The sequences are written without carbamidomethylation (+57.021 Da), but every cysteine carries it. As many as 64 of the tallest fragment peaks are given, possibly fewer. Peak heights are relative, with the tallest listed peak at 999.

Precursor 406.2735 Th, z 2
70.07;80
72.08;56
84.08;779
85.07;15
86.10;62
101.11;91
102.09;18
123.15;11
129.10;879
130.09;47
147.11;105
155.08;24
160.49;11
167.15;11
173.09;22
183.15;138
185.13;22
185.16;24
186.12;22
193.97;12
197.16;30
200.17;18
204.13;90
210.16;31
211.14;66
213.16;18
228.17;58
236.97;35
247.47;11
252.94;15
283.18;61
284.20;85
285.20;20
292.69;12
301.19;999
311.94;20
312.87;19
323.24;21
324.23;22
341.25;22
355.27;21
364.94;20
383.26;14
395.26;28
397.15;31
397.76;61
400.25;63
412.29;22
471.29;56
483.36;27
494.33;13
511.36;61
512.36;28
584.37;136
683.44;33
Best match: KVIAVPGK (very high, 99%)
Modifications: none; Elemental formula: C38H70N10O9; Theoretical neutral mass: 810.5327 Da; Share of listed intensity explained: 89%; Protein match: Leucine--tRNA ligase (leuS, A0ABM5M0D6); Taxon: Bacillus atrophaeus; Neutral mass: 810.532 Da; Order not shown by the fragments: none
Explained peaks:
70.07;80 imm(P)
72.08;56 imm(V)
84.08;779 imm(K-NH3)
85.07;15 n/a
86.10;62 imm(L/I)
101.11;91 a1
102.09;18 n/a
123.15;11 n/a
129.10;879 y1-H2O
130.09;47 y1-NH3
147.11;105 y1
155.08;24 internal-PG
160.49;11 n/a
167.15;11 n/a
173.09;22 n/a
183.15;138 n/a
185.13;22 internal-IA
185.16;24 internal-VI-CO
186.12;22 y2-H2O
193.97;12 n/a
197.16;30 n/a
200.17;18 a2
204.13;90 y2
210.16;31 b2-H2O
211.14;66 b2-NH3
213.16;18 internal-VI
228.17;58 b2
236.97;35 n/a
247.47;11 n/a
252.94;15 n/a
283.18;61 y3-H2O
284.20;85 internal-VIA
285.20;20 n/a
292.69;12 y6++
301.19;999 y3
311.94;20 n/a
312.87;19 n/a
323.24;21 b3-H2O
324.23;22 b3-NH3
341.25;22 b3
355.27;21 n/a
364.94;20 n/a
383.26;14 n/a
395.26;28 b4-NH3
397.15;31 n/a
397.76;61 prec-NH3++
400.25;63 y4
412.29;22 b4
471.29;56 y5
483.36;27 a5
494.33;13 b5-NH3
511.36;61 b5
512.36;28 n/a
584.37;136 y6
683.44;33 y7

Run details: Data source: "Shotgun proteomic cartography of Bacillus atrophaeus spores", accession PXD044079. Organism: Bacillus atrophaeus ATCC 9372. The sample was digested using trypsin. Instrument: Q Exactive HF.